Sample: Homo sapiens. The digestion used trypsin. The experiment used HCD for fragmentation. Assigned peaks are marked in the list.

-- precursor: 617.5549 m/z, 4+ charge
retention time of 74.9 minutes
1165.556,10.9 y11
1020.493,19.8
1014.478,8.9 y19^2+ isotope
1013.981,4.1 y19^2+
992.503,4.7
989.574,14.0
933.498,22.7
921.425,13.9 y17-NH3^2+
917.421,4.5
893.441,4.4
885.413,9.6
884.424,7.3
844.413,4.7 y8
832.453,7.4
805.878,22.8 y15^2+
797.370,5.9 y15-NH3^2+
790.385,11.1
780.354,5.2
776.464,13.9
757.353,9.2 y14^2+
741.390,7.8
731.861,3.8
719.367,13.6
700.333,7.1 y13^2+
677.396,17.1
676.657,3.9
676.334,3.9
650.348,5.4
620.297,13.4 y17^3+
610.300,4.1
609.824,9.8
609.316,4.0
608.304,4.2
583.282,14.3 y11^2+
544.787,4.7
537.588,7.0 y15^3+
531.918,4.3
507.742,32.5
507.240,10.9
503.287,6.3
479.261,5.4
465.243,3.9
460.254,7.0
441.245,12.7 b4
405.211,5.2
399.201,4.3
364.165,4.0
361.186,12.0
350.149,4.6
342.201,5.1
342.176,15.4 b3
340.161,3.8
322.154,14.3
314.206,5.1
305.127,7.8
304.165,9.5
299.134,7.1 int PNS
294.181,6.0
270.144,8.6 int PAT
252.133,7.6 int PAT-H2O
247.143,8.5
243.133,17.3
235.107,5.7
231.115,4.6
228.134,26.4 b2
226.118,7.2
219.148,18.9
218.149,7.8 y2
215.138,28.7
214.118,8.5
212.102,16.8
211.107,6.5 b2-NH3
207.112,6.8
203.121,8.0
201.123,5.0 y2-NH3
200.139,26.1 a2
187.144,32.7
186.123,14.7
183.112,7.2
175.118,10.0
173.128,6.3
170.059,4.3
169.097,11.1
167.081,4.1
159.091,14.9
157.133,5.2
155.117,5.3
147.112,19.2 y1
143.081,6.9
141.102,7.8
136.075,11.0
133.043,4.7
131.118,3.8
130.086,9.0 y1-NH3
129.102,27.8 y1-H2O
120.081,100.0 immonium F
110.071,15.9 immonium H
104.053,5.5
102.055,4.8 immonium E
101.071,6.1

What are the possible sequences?
NLNVPATFPNSFPSHTEHSTAAK [99%]

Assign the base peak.
The ion immonium F gives the peak at m/z 120.081; it corresponds to the immonium ion of phenylalanine.

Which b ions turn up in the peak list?
b2, b3 and b4.